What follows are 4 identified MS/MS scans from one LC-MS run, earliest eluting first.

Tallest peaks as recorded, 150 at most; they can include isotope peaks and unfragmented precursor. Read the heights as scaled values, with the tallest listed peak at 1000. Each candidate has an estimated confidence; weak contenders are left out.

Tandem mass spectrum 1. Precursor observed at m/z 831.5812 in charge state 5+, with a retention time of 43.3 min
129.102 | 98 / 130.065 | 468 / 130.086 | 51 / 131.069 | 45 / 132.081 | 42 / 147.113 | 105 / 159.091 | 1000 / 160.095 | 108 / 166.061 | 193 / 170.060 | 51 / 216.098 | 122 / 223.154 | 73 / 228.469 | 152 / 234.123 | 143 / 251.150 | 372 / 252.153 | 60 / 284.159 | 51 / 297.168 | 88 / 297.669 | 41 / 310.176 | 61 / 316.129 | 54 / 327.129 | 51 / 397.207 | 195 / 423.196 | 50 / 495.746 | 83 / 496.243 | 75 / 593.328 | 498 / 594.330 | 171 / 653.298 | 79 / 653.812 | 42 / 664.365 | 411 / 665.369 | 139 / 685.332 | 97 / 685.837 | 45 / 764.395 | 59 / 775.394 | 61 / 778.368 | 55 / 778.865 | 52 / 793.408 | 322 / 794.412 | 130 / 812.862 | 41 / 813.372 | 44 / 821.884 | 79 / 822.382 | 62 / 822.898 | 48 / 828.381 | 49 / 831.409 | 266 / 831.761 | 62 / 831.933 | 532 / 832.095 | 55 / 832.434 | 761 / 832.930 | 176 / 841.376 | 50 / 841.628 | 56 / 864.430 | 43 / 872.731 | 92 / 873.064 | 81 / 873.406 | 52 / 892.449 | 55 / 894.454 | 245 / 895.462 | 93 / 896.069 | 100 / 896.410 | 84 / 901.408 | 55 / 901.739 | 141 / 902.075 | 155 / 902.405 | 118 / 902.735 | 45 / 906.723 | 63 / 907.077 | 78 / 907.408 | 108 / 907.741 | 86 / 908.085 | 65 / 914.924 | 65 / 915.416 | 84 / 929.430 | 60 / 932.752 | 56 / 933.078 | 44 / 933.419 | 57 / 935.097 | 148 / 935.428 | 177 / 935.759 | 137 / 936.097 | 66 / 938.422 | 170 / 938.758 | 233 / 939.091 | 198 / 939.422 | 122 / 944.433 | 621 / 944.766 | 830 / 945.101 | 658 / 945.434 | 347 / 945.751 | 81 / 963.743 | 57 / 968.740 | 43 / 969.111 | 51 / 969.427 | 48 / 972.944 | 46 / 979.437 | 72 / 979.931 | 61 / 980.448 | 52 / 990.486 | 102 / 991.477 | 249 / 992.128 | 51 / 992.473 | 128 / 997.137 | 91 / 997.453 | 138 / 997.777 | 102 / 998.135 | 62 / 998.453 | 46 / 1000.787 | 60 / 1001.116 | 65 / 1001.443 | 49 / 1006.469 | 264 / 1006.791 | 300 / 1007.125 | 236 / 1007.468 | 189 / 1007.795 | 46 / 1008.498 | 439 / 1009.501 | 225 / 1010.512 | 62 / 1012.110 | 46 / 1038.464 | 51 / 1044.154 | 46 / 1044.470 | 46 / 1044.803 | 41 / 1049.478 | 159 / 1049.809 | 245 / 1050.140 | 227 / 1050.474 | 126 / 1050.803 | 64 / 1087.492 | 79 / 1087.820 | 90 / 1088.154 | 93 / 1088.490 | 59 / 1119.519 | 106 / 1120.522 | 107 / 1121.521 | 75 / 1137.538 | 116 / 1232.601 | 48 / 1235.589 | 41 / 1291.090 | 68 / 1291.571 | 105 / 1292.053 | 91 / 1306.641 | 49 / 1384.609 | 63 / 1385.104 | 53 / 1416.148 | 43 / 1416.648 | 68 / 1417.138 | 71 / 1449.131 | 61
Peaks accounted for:
y1-18	129.102
y1-17	130.086
y1	147.113
immonium W	159.091
immonium W iso1	160.095
int SQ	216.098
a2	223.154
b2	251.150
b2 iso1	252.153
int PVS	284.159
y5^2	297.168
y5^2 iso1	297.669
y2	310.176
int WE	316.129
y3	397.207
b4	423.196
y9-18^2	495.746
y5	593.328
y5 iso1	594.330
b17^3	653.298
y6	664.365
y6 iso1	665.369
b12^2	685.332
b12^2 iso1	685.837
b7	764.395
y7-18	775.394
b14^2	778.368
b14^2 iso1	778.865
y7	793.408
y7 iso1	794.412
b15-17^2	813.372
b15^2	821.884
b15^2 iso1	822.382
b23^3	872.731
b23^3 iso1	873.064
b23^3 iso2	873.406
b8	892.449
y8	894.454
y8 iso1	895.462
b24^3	901.739
b24^3 iso1	902.075
b24^3 iso2	902.405
b24^3 iso3	902.735
b16^2	914.924
b25^3	944.433
b25^3 iso1	944.766
b25^3 iso2	945.101
b25^3 iso3	945.434
b17^2	979.437
b17^2 iso1	979.931
y9-18	990.486
y17^2	991.477
y9	1008.498
y9 iso1	1009.501
y9 iso2	1010.512
b27^3	1049.478
b27^3 iso1	1049.809
b27^3 iso2	1050.140
b27^3 iso3	1050.474
b28^3	1087.492
b28^3 iso1	1087.820
b28^3 iso2	1088.154
b28^3 iso3	1088.490
y10-18	1119.519
y10-17	1120.522
y10-17 iso1	1121.521
y10	1137.538
b11	1232.601
y22-18^2	1291.090
y22-17^2	1291.571
b25^2	1416.148
b25^2 iso1	1416.648
b25^2 iso2	1417.138
Proposed peptide: IHGDKNVQNPEHGESWESQGRTESQWENTEAPVSYK
Match probability: 0.99
Calculated monoisotopic mass: 4152.8798 Da; Intensity explained: 58%; Protein match: Zinc finger protein with KRAB and SCAN domains 4 (ZKSCAN4, Q969J2); Organism: Homo sapiens

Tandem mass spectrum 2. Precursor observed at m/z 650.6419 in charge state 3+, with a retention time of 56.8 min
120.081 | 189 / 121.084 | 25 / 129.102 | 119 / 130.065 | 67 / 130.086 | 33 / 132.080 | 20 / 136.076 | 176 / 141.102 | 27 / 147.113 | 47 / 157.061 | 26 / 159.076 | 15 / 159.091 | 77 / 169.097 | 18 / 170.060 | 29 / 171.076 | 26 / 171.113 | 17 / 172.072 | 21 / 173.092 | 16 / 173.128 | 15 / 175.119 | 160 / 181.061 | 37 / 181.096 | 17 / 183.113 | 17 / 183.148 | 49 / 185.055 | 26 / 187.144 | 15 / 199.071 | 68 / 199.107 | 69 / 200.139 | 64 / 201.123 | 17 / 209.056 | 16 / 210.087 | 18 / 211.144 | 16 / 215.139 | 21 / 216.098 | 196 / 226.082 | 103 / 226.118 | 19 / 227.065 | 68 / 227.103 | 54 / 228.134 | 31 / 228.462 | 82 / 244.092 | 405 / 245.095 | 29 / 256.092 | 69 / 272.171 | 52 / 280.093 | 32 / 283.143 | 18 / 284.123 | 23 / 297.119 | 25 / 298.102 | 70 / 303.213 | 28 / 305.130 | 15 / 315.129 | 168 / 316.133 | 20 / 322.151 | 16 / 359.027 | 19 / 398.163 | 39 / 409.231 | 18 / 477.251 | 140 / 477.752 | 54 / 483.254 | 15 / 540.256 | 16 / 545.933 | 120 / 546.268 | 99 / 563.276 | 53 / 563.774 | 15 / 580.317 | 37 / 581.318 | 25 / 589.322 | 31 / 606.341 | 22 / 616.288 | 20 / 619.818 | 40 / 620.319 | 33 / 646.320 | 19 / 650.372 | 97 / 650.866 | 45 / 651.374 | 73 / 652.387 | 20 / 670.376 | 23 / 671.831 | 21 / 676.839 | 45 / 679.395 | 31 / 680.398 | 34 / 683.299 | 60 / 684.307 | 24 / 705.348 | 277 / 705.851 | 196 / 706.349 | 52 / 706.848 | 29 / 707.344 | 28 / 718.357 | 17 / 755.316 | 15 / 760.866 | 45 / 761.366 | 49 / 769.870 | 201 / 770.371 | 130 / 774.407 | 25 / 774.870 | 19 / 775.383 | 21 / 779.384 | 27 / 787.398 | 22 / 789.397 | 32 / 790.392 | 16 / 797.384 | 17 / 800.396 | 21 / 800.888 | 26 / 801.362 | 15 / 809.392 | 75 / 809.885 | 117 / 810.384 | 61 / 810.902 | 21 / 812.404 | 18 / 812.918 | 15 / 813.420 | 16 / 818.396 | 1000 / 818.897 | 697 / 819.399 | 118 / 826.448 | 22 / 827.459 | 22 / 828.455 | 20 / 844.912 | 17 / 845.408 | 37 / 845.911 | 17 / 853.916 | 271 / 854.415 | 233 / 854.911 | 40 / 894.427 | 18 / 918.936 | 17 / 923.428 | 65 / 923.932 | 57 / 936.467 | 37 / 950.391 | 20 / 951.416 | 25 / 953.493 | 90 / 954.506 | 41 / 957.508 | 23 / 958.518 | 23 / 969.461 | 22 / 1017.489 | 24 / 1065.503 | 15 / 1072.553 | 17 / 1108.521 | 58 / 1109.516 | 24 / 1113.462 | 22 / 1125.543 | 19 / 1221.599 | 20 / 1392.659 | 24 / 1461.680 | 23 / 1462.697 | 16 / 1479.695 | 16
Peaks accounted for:
immonium F	120.081
immonium F iso1	121.084
int AP-28	141.102
int AP	169.097
int LG	171.113
int GN	172.072
y1	175.119
int PE-28	199.107
int NL-28	200.139
a2	216.098
b2-18	226.082
b2-17	227.065
int PE	227.103
int NL	228.134
b2	244.092
b2 iso1	245.095
int PEG	284.123
b3-18	297.119
b3-17	298.102
b3	315.129
b3 iso1	316.133
int PEGN	398.163
y7^2	477.251
y7^2 iso1	477.752
y14^3	545.933
y14^3 iso1	546.268
y9^2	563.276
y9^2 iso1	563.774
y4-17	589.322
y4	606.341
y10^2	619.818
y10^2 iso1	620.319
y11^2	676.839
y12^2	705.348
y12^2 iso1	705.851
y12^2 iso2	706.349
y12^2 iso3	706.848
y5-17	718.357
y13-18^2	760.866
y13-18^2 iso1	761.366
y13^2	769.870
y13^2 iso1	770.371
y6-17	789.397
y14-18^2	809.392
y14-17^2	809.885
y14-17^2 iso1	810.384
y14^2	818.396
y14^2 iso1	818.897
y14^2 iso2	819.399
y15-18^2	844.912
y15-17^2	845.408
y15-17^2 iso1	845.911
y15^2	853.916
y15^2 iso1	854.415
y15^2 iso2	854.911
y7-17	936.467
y7	953.493
y9-17	1108.521
y9-17 iso1	1109.516
y9	1125.543
y10-17	1221.599
y12-17	1392.659
Proposed peptide: NEAPEGNLGDFAEFQRR
Match probability: 0.99
Calculated monoisotopic mass: 1948.9028 Da; Intensity explained: 70%; Protein match: General transcription factor 3C polypeptide 4 (GTF3C4, Q9UKN8); Organism: Homo sapiens

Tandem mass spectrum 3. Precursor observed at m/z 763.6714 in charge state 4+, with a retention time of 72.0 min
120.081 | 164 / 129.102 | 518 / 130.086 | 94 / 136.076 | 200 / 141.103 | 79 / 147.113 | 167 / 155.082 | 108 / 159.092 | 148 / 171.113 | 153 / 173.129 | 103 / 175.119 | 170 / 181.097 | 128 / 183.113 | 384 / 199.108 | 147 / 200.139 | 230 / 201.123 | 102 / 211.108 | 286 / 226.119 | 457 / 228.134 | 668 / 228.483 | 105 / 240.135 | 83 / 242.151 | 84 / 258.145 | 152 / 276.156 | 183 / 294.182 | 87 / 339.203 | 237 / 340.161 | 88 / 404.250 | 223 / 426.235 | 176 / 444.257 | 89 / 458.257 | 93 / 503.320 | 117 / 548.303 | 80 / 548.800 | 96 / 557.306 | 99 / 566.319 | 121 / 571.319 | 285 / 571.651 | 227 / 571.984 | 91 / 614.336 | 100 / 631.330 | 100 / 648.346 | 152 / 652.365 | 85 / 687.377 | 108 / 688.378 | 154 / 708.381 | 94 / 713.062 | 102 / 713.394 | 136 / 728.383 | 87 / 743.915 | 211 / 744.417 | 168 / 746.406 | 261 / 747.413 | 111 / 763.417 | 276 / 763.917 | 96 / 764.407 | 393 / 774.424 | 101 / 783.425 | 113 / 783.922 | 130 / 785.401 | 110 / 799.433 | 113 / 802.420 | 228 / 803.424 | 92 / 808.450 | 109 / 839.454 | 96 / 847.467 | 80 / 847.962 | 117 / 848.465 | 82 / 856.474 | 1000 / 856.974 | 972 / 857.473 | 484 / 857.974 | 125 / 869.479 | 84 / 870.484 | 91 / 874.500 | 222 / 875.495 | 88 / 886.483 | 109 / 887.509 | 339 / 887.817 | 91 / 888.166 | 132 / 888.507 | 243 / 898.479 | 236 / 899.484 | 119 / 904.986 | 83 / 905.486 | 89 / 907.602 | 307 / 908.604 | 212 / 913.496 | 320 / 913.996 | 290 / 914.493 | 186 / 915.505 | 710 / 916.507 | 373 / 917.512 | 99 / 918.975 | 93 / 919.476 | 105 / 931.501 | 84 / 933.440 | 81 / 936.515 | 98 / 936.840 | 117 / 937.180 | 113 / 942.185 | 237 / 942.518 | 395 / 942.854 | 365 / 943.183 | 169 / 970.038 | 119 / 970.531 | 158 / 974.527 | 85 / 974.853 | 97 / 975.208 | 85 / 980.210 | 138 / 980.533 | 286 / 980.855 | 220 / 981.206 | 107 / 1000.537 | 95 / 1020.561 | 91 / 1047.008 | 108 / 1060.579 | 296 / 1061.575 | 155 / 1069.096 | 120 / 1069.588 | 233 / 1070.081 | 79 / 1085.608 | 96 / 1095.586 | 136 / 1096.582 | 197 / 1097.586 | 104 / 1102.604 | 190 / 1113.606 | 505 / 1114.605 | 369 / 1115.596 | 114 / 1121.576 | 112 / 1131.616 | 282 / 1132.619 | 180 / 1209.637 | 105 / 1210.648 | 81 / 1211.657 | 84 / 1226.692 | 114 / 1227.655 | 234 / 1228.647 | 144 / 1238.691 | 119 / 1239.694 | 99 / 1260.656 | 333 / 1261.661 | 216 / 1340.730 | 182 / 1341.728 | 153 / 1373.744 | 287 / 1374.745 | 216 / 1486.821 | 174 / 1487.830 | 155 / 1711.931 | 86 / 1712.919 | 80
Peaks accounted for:
y1-18	129.102
y1-17	130.086
immonium Y	136.076
y1	147.113
int PG	155.082
immonium W	159.092
int GL	171.113
int PT-18	181.097
int PT	199.108
a2	200.139
b2-17	211.108
int PQ	226.119
b2	228.134
int QL	242.151
y2-18	258.145
y2	276.156
int PQL	339.203
int NPQ	340.161
y3	404.250
int PTLN	426.235
b8^2	458.257
y4	503.320
b10-18^2	548.303
b10-18^2 iso1	548.800
b10^2	557.306
y14^3	571.319
y14^3 iso1	571.651
y14^3 iso2	571.984
b5	648.346
int PQLLEA	652.365
y11^2	687.377
y18^3	713.062
y18^3 iso1	713.394
y12^2	743.915
y12^2 iso1	744.417
y6	746.406
y6 iso1	747.413
b14-18^2	774.424
b14^2	783.425
b14^2 iso1	783.922
b7-17	785.401
y13-17^2	799.433
b7	802.420
b7 iso1	803.424
y14-18^2	847.467
y14-17^2	847.962
y14-17^2 iso1	848.465
y14^2	856.474
y14^2 iso1	856.974
y14^2 iso2	857.473
y14^2 iso3	857.974
y7	874.500
y7 iso1	875.495
b16-18^2	887.509
b8-17	898.479
b8-17 iso1	899.484
y15-17^2	904.986
y15-17^2 iso1	905.486
y15^2	913.496
y15^2 iso1	913.996
y15^2 iso2	914.493
b8	915.505
b8 iso1	916.507
b8 iso2	917.512
y24^3	942.185
y24^3 iso1	942.518
y24^3 iso2	942.854
y24^3 iso3	943.183
y16^2	970.038
y16^2 iso1	970.531
y17^2	1020.561
y8	1060.579
y8 iso1	1061.575
y18^2	1069.096
y18^2 iso1	1069.588
y18^2 iso2	1070.081
a10	1085.608
b10-18	1095.586
b10-17	1096.582
b10-17 iso1	1097.586
b10	1113.606
b10 iso1	1114.605
y9	1131.616
y9 iso1	1132.619
b11	1226.692
y10	1260.656
y10 iso1	1261.661
b12	1340.730
b12 iso1	1341.728
y11	1373.744
y11 iso1	1374.745
y12	1486.821
y12 iso1	1487.830
y14	1711.931
Proposed peptide: LNYTRPGLPTLNPQLLEAWKNEVKEK
Match probability: 0.99
Calculated monoisotopic mass: 3050.6553 Da; Intensity explained: 73%; Protein match: Zinc finger protein 512B (ZNF512B, Q96KM6); Organism: Homo sapiens

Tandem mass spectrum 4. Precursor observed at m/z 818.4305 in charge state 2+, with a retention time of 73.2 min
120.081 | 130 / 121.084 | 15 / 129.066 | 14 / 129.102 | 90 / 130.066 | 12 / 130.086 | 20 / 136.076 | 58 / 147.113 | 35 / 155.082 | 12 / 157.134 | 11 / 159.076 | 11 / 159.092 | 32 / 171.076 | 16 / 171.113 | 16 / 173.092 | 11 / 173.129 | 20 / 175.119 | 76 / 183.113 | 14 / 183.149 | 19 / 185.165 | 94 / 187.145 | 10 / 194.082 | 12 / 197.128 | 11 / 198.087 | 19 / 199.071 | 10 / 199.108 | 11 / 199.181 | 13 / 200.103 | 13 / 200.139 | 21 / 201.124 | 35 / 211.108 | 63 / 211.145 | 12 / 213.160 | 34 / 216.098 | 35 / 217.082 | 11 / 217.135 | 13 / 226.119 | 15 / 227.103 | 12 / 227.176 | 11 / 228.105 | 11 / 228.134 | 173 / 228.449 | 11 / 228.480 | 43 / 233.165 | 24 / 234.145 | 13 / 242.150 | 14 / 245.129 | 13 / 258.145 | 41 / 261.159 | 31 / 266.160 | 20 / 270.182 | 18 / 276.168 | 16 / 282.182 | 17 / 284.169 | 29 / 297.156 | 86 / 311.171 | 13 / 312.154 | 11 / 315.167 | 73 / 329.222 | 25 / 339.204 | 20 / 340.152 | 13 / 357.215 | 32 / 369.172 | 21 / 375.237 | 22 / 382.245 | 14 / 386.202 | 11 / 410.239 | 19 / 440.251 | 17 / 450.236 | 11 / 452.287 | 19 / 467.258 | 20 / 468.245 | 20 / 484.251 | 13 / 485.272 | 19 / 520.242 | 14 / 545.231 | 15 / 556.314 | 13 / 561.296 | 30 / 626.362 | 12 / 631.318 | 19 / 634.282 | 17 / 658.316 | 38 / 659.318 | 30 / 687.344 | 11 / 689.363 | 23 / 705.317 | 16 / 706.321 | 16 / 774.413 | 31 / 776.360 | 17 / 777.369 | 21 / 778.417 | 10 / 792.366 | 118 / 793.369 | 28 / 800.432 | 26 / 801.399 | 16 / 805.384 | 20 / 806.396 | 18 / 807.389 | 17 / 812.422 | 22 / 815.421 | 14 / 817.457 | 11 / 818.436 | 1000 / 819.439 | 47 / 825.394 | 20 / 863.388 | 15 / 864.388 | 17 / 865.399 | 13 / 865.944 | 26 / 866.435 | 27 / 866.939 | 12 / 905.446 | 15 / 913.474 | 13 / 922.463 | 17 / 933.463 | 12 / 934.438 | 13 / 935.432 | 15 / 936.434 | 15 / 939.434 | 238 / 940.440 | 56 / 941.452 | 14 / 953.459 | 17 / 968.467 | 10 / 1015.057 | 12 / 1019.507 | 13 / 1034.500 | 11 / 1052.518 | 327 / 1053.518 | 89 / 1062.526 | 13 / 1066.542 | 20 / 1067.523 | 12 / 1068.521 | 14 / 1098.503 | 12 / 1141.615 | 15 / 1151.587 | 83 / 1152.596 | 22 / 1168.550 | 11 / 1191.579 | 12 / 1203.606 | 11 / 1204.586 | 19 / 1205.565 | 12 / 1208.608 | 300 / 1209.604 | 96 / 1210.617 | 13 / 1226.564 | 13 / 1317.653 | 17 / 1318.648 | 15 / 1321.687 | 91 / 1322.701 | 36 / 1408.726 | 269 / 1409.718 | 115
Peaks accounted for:
immonium F	120.081
immonium F iso1	121.084
int LG	171.113
int SL-28	173.129
y1	175.119
int SL-18	183.113
int VL-28	185.165
int QS-18	198.087
a2	200.139
int SL	201.124
b2-17	211.108
int VL	213.160
int QS	216.098
b2	228.134
int LF-28	233.165
int SLG	258.145
int LF	261.159
int LGV	270.182
y2	276.168
b3-18	297.156
b3	315.167
int SLGV	357.215
y3	375.237
int QSLG	386.202
b4-18	410.239
b5-18	467.258
b5-17	468.245
b5	485.272
y5	561.296
y6	689.363
y7	792.366
y7 iso1	793.369
y8	939.434
y8 iso1	940.440
y9-18	1034.500
y9	1052.518
y9 iso1	1053.518
y10	1151.587
y10 iso1	1152.596
y11-17	1191.579
y11	1208.608
y11 iso1	1209.604
y11 iso2	1210.617
y12	1321.687
y12 iso1	1322.701
y13	1408.726
y13 iso1	1409.718
Proposed peptide: VQSLGVLFCQGEVTR
Match probability: 0.99
Calculated monoisotopic mass: 1634.8450 Da; Intensity explained: 53%; Protein match: FAD-dependent oxidoreductase domain-containing protein 1 (FOXRED1, Q96CU9); Organism: Homo sapiens
Probable co-eluting peptide: RGSDELFSTCVTNGPFIMSSNSASAANGNDSK [z=4] - y1 147.113, y2 234.145, b5 545.231, y6 634.282, b6 658.316, y7 705.317, b7 805.384, y9 863.388

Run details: In terms of species, the sample is from Homo sapiens. Digestion of the proteins employed trypsin. The instrument was Orbitrap Exploris 480, and the fragmentation method was HCD.